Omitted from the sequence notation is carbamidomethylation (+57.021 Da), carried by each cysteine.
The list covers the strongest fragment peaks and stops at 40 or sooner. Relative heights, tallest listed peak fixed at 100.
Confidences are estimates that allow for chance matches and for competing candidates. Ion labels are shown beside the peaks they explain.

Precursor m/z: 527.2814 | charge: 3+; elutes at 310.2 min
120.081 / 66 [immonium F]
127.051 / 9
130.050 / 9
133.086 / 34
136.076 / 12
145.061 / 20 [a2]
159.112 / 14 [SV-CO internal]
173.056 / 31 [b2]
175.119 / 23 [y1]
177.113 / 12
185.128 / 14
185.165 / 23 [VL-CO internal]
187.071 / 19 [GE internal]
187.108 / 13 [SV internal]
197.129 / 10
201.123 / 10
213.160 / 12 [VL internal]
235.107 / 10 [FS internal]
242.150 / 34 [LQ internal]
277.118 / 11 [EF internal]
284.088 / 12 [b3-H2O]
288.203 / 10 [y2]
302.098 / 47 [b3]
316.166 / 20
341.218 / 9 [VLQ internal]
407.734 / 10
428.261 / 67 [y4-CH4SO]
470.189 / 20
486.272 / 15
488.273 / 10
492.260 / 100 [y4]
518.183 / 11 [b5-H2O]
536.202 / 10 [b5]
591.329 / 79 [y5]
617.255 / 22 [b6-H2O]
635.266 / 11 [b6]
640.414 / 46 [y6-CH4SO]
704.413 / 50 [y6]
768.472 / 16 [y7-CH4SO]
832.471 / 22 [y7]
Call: DGEFSVLQLVGM(+15.99)LR, 0.99
Chemical formula: C69H114N18O22S
Theoretical neutral mass: 1578.8076 Da
Precursor error: +9.4 ppm
Matched intensity: 81%
Cleavages seen: 10 of 13
Protein: Ephrin type-A receptor 2 (EPHA2, P29317)
Measured neutral mass: 1578.822 Da
Stretches of unproven order: D1-G2, F4-S5, G11-M12

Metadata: Organism of origin: Homo sapiens. Experimental condition: material: cells. Digest: trypsin. The peptide ions were fragmented by HCD.